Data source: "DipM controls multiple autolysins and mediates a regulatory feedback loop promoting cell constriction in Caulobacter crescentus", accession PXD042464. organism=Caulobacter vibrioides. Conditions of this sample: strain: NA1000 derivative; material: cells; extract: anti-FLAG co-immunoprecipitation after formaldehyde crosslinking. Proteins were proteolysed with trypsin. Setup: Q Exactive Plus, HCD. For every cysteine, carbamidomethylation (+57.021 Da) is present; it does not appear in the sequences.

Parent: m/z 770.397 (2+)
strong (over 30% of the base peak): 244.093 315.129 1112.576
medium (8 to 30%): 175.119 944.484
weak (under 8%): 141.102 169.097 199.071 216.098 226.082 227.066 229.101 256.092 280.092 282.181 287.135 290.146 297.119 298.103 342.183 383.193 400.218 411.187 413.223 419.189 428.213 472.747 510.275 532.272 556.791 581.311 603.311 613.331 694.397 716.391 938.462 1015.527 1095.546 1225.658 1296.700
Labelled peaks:
175.119  y1
290.146  y2
419.189  y3
532.272  y4
603.311  y5
716.391  y6
944.484  y8
472.747  y8++
1015.527  y9
1112.576  y10
556.791  y10++
1225.658  y11
613.331  y11++
1296.700  y12
244.093  b2
315.129  b3
428.213  b4
1095.546  y10-NH3
226.082  b2-H2O
227.066  b2-NH3
297.119  b3-H2O
298.103  b3-NH3
411.187  b4-NH3
216.098  a2
287.135  a3
400.218  a4
141.102  PA-CO internal
169.097  PA internal
229.101  PM internal
282.181  ALP internal
342.183  PML internal
413.223  APML internal
510.275  PAPML internal
581.311  PAPMLA internal
Plausible peptides:
#1 NEALPAPMLAIEDR, 99%
PTMs: none
Calculated mass: 1538.7763 Da
Share of listed intensity explained: 98%
Bond coverage: 11 of 13
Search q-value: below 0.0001
Species: Caulobacter vibrioides